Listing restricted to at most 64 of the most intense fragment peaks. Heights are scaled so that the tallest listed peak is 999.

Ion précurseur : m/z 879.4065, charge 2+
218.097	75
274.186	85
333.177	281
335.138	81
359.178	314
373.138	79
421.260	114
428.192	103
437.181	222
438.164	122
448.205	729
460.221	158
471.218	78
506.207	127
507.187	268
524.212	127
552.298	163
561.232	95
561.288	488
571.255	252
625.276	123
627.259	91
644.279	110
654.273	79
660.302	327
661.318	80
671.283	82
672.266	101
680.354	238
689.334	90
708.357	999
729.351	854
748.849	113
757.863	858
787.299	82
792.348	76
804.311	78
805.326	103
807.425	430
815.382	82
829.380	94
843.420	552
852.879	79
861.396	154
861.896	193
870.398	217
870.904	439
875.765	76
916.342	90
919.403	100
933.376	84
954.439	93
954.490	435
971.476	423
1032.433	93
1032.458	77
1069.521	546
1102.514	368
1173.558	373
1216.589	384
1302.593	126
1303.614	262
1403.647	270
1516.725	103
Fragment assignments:
333.177: y3 +ADK
448.205: y4 +D
561.288: y5 +I
708.357: y6 +F
807.425: y7 +V
954.490: y8 +F
1069.521: y9 +D
1216.589: y10 +F
1303.614: y11 +S
729.351: y13^2 +PG
757.863: y14^2 +G
804.311: b8
748.849: y14-H2O^2
437.181: b5-H2O
438.164: b5-NH3
524.212: b6-H2O
671.283: b7-H2O
672.266: b7-NH3
933.376: b9-H2O
1032.433: b10-H2O
870.398: p-H2O^2
870.904: p-H2O^2 iso1
ID: ENGPGSFDFVFIDADK (prob. 99%)
Modifications: none; Molecular formula: C80H112N18O27; Calculated monoisotopic mass: 1756.7944 Da; Measured neutral mass: 1756.798 Da; Termini: one end was not made by the enzyme; Order taken from the database: E1-N2, P4-G5, A14-K16

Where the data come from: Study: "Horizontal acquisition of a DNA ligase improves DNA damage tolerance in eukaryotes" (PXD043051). The sample is from Adineta vaga. The sample: material: whole animal soluble protein extract. Digestion of the proteins employed trypsin. Spectrometer: timsTOF Pro.